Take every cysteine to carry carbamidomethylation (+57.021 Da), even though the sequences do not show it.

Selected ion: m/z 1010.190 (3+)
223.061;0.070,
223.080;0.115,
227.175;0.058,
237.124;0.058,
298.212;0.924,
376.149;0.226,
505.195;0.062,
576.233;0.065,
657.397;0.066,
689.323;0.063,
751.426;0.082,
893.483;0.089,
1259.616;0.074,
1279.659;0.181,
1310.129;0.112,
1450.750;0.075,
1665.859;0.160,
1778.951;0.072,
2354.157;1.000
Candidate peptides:
1) AILITYPYDEAISEAVSLADAAGYRVEK (90%)
PTMs: none
Theoretical neutral mass: 3027.5441 Da
Explained intensity: 84%
Bonds covered: 7 of 27
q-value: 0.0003
Protein: GTPase HflX (hflX, A0A060HSE7)
Location: 10-37
Observed mass: 3027.548 Da
Order taken from the database: A1-L3, I4-Y6, P7-A11, E14-V16, S17-D20, A21-K28
Interpreted peaks:
| m/z | ion |
|---|---|
| 227.175 | int. IL |
| 298.212 | b3 |
| 376.149 | int. PYD |
| 505.195 | int. PYDE |
| 576.233 | int. PYDEA |
| 657.397 | b6-H2O |
| 893.483 | y8 |
| 1279.659 | y12 |
| 1450.750 | b13 |
| 1665.859 | y16 |
| 1778.951 | y17 |
| 2354.157 | y22 |

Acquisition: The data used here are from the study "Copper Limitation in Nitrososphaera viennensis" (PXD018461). Origin (species): Nitrososphaera viennensis EN76. Protease: trypsin. Measurements were performed with Q Exactive Plus as the instrument. Fragment m/z values are singly charged equivalents where a charge could be assigned, and as recorded otherwise.